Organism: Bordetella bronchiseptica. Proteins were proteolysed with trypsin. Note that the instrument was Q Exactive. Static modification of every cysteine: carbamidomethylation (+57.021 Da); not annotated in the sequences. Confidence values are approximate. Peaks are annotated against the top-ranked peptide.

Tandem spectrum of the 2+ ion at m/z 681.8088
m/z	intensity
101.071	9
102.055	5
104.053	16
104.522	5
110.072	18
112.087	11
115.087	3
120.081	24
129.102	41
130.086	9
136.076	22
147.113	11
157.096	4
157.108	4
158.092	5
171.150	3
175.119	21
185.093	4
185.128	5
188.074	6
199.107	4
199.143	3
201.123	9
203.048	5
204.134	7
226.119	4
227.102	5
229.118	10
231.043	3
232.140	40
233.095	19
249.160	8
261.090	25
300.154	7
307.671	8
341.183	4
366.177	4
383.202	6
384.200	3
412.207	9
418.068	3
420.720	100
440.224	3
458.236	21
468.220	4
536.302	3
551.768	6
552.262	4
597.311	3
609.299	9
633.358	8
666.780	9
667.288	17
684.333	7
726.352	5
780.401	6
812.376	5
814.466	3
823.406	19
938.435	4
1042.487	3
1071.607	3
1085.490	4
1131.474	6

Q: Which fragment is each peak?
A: 420.720: y7++; 232.140: y2; 261.090: b2; 120.081: imm. F; 175.119: y1; 458.236: y4; 233.095: a2; 823.406: y7-NH3; 104.053: imm. M; 112.087: imm. R-NH3; 412.207: y7-NH3++; 609.299: internal PERPE; 307.671: y5++; 551.768: y9++; 383.202: internal PER; 1131.474: b9; 158.092: y1-NH3; 726.352: y6-NH3; 227.102: internal PE; 102.055: imm. E; 938.435: y8-NH3; 199.107: internal PE-CO; 157.108: y1-H2O; 597.311: y5-NH3; 440.224: y4-H2O

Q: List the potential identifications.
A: MEFDPERPEGR, 0.99

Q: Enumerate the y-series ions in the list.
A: y1, y2, y4, y5, y7 and y9.

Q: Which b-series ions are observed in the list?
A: b2 and b9.